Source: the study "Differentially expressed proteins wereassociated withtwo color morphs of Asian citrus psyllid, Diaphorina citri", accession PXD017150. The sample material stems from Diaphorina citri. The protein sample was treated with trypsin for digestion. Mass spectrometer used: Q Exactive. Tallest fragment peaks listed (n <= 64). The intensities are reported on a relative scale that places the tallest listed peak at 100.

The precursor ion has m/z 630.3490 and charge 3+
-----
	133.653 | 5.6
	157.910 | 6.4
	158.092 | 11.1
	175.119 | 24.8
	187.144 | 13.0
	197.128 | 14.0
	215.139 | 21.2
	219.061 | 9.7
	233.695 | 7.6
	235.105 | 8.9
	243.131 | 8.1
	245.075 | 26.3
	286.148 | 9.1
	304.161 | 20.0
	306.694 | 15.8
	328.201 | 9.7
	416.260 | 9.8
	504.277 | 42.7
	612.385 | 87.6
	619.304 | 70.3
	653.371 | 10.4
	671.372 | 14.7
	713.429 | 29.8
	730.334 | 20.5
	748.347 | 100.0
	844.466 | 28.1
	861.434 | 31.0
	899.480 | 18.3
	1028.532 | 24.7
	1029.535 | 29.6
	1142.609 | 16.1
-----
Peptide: ITAQSFVINAMTPVLQR
ID confidence: 0.90
Mods: none
Theoretical neutral mass: 1888.0241 Da
Precursor mass error: +0.6 ppm
Explained intensity: 44%
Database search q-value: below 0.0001
Stretches of unproven order: I1-T2, A3-I8, N9-A10, P13-V14, L15-Q16
Ions assigned: y1 = 175.119, y3 = 416.260, y5 = 612.385, y5++ = 306.694, y6 = 713.429, y7 = 844.466, y9 = 1029.535, b2 = 215.139, y1-NH3 = 158.092, y2-NH3 = 286.148, b2-H2O = 197.128, b10-NH3 = 1028.532, a2 = 187.144, int. SF = 235.105
Probably mixed in: AKLEQTLDELEDSLER (3+, m/z 630.32): y2 = 304.161, y4 = 504.277, y5 = 619.304, b6 = 671.372, y6 = 748.347, y7 = 861.434, b8 = 899.480